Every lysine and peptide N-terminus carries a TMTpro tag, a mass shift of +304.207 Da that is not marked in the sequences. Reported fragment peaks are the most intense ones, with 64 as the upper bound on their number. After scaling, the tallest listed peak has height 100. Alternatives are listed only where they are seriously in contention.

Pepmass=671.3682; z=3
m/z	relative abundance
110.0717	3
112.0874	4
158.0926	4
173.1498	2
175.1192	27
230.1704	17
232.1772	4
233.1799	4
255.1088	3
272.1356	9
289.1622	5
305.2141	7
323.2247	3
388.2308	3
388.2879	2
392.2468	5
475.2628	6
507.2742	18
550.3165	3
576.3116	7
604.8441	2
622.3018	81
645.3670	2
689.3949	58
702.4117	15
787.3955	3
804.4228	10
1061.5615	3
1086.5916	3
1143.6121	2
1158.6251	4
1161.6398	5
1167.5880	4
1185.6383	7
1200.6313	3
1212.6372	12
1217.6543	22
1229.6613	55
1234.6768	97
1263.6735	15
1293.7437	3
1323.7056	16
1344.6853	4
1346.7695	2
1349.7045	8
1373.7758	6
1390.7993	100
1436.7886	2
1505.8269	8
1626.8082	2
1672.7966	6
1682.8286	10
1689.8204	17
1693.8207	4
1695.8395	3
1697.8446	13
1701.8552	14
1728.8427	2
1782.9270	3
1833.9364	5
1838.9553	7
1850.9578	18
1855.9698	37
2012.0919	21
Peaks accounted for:
m/z 175.12: y1 +R
m/z 289.16: y2 +N
m/z 388.23: y3 +V
m/z 475.26: y4 +S
m/z 576.31: y5 +T
m/z 689.39: y6 +L
m/z 804.42: y7 +D
m/z 1293.74: y9 +GK
m/z 1390.80: y10 +P
m/z 1505.83: y11 +D
m/z 392.25: b1 +S
m/z 507.27: b2 +D
m/z 622.30: b3 +D
m/z 604.84: b6++ +PGK
m/z 1323.71: b7 +D
m/z 1436.79: b8 +L
m/z 158.09: y1-NH3
m/z 272.14: y2-NH3
m/z 787.40: y7-NH3
m/z 1373.78: y10-NH3
m/z 2012.09: parent
m/z 702.41: int. DPGK
m/z 112.09: imm. R-NH3
m/z 305.21: cleaved tag
Putative IDs:
#1 SDDPGKDLTSVNR (confidence 99%)
Molecular formula: C72[13C]14H144N20[15N]4O30
Monoisotopic mass: 2011.0831 Da
Mass error: -0.2 ppm
Intensity explained: 49%
Backbone bonds with an ion: 11 of 12
Species: Homo sapiens
Order not shown by the fragments: G5-K6

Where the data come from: Derived from Homo sapiens. Peptides were generated by digestion with trypsin. These spectra were measured on Q Exactive HF-X. These are deconvoluted peaks, so an ion of higher charge, the precursor included, can appear at its 1+ m/z.